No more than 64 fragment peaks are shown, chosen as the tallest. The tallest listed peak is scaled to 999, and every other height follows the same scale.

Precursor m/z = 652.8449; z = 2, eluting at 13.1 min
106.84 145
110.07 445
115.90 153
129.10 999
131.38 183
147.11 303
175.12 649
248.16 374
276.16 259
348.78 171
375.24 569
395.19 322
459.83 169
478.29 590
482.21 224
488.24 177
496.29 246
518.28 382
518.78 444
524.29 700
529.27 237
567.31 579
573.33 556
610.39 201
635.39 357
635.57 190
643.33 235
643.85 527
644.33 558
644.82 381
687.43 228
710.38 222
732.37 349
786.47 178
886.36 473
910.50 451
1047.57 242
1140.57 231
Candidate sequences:
#1 WAHSLHPVETK 0.99
Modifications: none | Error: +6.1 ppm | Share of listed intensity explained: 49% | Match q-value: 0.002 | Protein match: CRISPR-associated protein, Csh2 family (SAMN02745219_03416, A0A1M6MEL9) | Neutral mass: 1303.675 Da | Peptide ends: one end was not made by the enzyme | Order taken from the database: W1-A2, P7-E9
Labelled peaks: 110.07 = imm(H); 129.10 = y1-H2O; 147.11 = y1; 248.16 = y2; 395.19 = b3; 482.21 = b4; 524.29 = y9²⁺; 529.27 = b9²⁺; 573.33 = y5; 643.85 = precursor-H2O²⁺; 644.33 = precursor-NH3²⁺; 710.38 = y6; 732.37 = b6; 910.50 = y8; 1047.57 = y9; 1140.57 = b10-H2O

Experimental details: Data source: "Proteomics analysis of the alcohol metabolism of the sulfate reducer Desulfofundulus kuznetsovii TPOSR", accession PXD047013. The sample was obtained from Desulfofundulus sp. TPOSR. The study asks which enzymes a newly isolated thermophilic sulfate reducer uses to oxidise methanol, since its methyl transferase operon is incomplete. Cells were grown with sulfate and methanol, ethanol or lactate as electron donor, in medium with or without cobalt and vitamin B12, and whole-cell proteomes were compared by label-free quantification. The proteins had been digested by trypsin. The fragmentation method was HCD, and the measurements were made on Orbitrap Exploris 480.